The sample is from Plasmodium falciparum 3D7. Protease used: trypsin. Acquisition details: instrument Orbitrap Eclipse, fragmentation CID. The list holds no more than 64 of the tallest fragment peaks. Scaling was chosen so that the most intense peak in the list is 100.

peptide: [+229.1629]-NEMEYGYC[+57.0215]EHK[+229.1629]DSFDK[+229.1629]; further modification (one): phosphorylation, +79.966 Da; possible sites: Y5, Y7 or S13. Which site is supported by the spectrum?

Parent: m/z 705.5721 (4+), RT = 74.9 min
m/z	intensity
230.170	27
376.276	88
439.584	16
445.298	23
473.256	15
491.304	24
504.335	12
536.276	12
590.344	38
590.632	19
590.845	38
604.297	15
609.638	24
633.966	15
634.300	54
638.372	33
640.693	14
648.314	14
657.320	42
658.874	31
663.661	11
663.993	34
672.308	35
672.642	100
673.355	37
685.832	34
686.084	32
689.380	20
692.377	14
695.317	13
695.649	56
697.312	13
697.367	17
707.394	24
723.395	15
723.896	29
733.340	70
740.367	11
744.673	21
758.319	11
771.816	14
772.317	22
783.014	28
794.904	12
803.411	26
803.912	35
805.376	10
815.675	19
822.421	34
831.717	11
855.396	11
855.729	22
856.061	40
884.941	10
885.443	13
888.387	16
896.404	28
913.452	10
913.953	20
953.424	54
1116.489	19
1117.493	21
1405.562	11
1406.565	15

The peptide is [+229.1629]-NEMEYGYC[+57.0215]EHK[+229.1629]DS[+79.9663]FDK[+229.1629]; the site is S13. Fits S13, not Y7: b11+++ at 633.966, b12+++ at 672.308 and b7 at 1116.489. Checked against b12+++ at 672.308, b5 at 896.404 and b6 at 953.424: S13 fits, no fit for Y5.

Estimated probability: 99%
Peak labels: [(376.276, "y1"), (491.304, "y2"), (638.372, "y3"), (805.376, "y4"), (783.014, "y14+++"), (473.256, "b2"), (604.297, "b3"), (733.340, "b4"), (896.404, "b5"), (953.424, "b6"), (1116.489, "b7"), (1405.562, "b9"), (771.816, "b10++"), (633.966, "b11+++"), (672.308, "b12+++"), (707.394, "y4-H3PO4"), (822.421, "y5-H3PO4"), (590.344, "y6-H3PO4++"), (658.874, "y7-H3PO4++"), (723.395, "y8-H3PO4++"), (803.411, "y9-H3PO4++"), (884.941, "y10-H3PO4++"), (913.452, "y11-H3PO4++"), (230.170, "intact tag"), (590.845, "y6-H3PO4++ isotope"), (772.317, "b10++ isotope"), (803.912, "y9-H3PO4++ isotope"), (885.443, "y10-H3PO4++ isotope"), (913.953, "y11-H3PO4++ isotope"), (1117.493, "b7 isotope"), (1406.565, "b9 isotope")]